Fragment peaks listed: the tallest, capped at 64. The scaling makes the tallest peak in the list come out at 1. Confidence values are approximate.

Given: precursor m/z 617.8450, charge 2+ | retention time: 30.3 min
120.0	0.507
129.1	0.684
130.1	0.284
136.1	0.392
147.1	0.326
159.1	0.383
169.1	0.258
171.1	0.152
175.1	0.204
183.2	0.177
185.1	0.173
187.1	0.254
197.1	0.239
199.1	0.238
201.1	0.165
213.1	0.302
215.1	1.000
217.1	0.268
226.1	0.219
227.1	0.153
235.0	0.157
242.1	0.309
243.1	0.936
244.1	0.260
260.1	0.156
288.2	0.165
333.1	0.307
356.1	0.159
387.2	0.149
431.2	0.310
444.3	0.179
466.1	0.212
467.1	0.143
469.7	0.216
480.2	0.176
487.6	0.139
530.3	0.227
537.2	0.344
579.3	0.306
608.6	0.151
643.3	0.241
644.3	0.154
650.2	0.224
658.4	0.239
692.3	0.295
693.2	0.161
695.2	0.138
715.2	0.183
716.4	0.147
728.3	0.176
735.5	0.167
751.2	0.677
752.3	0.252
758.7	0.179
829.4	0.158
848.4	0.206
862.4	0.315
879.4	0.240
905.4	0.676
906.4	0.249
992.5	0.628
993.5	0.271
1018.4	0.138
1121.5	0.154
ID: LELQTLGFWK
Reliability: very high
Modifications: none | Theoretical neutral mass: 1233.6758 Da | Precursor mass error: -0.3 ppm | Bond coverage: 9 of 9 | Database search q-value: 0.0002 | Order taken from the database: none
Ions assigned:
- 147.1: y1 +K
- 333.1: y2 +W
- 480.2: y3 +F
- 537.2: y4 +G
- 650.2: y5 +L
- 751.2: y6 +T
- 879.4: y7 +Q
- 992.5: y8 +L
- 1121.5: y9 +E
- 243.1: b2 +LE
- 356.1: b3 +L
- 129.1: y1-H2O
- 466.1: b4-H2O
- 215.1: a2
- 120.0: imm(F)
- 159.1: imm(W)
- 752.3: y6 iso1
- 993.5: y8 iso1

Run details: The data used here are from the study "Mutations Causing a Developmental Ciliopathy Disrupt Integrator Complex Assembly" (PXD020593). Species in the dataset: Drosophila melanogaster and Homo sapiens. Experimental condition: strain: S2. Proteins were subjected to digestion with trypsin. Measured on Orbitrap Fusion. Fragment tolerance: 0.5 m/z.